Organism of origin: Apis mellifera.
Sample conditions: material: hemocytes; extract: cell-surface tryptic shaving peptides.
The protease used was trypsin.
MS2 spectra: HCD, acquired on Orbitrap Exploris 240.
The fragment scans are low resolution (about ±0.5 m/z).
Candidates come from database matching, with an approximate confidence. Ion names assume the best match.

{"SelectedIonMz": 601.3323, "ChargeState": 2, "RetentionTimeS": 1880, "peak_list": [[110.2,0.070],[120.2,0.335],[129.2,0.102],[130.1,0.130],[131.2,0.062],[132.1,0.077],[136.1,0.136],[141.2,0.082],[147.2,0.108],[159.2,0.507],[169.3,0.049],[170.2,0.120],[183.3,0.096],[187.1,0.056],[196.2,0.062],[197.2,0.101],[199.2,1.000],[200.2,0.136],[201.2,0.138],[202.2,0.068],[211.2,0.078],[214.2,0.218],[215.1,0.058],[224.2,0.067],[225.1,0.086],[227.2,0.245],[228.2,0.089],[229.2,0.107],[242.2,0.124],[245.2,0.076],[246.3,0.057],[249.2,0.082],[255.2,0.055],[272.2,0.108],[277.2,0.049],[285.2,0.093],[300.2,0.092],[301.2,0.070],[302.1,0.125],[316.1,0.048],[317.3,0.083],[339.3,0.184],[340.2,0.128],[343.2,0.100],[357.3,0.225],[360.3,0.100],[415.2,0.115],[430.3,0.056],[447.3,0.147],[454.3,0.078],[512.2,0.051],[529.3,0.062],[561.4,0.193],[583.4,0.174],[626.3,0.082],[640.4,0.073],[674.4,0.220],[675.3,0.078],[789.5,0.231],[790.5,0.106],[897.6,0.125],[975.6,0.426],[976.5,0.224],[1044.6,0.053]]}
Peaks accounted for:
* 147.2 = y1 +K
* 246.3 = y2 +V
* 360.3 = y3 +N
* 447.3 = y4 +S
* 561.4 = y5 +N
* 674.4 = y6 +I
* 789.5 = y7 +D
* 975.6 = y8 +W
* 227.2 = b2 +II
* 129.2 = y1-H2O
* 130.1 = y1-NH3
* 229.2 = y2-NH3
* 343.2 = y3-NH3
* 430.3 = y4-NH3
* 199.2 = a2
* 159.2 = imm W
* 675.3 = y6 M+1
* 790.5 = y7 M+1
* 976.5 = y8 M+1
Candidates, best first:
1. IIWDINSNVK, very high, 99%
PTMs: none; Elemental formula: C55H88N14O16; Mass error: -0.2 ppm; Matched intensity: 48%; Protein: Hemocytin isoform X1 (LOC411597, A0A7M7GRN2); Residues: 2724-2733; Species: Apis mellifera; Neutral mass: 1200.650 Da; Order taken from the database: none